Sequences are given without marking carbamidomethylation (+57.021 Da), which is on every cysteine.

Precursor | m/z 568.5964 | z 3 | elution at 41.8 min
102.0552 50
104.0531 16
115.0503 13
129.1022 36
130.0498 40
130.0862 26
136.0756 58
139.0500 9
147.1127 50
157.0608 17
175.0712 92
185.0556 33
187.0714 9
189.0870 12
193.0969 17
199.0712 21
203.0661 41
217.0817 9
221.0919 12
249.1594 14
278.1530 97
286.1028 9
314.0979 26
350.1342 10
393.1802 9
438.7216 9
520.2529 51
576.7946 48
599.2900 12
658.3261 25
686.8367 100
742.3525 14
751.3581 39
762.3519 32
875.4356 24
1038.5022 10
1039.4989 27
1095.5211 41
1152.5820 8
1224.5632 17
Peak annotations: 147.1127 (y1 +K), 278.1530 (y2 +M), 393.1802 (y3 +D), 438.7216 (y8++), 1039.4989 (y9 +Y), 520.2529 (y9++), 1152.5820 (y10 +I), 576.7946 (y10++), 658.3261 (y11++ +Y), 686.8367 (y12++ +G), 751.3581 (y13++ +E), 203.0661 (b2 +DS), 129.1022 (y1-H2O), 130.0862 (y1-NH3), 742.3525 (y13-H2O++), 185.0556 (b2-H2O), 314.0979 (b3-H2O), 175.0712 (a2), 187.0714 (internal EG), 189.0870 (internal SE-CO), 193.0969 (internal GY-CO), 199.0712 (internal SE-H2O), 217.0817 (internal SE), 221.0919 (internal GY), 350.1342 (internal EGY), 102.0552 (E immonium), 104.0531 (M immonium), 136.0756 (Y immonium)
First choice: DSEGYIYARGAQDMK
P(correct): 0.99
Formula: C72H110N20O26S; Theoretical neutral mass: 1702.7621 Da; Mass error: +3.1 ppm; Share of listed intensity explained: 80%; Organism: Homo sapiens

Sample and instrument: This one is from Homo sapiens. Sample conditions: method: Q Exactive, LC-MS/MS. Enzyme used for proteolysis: trypsin. The experiment used HCD for fragmentation.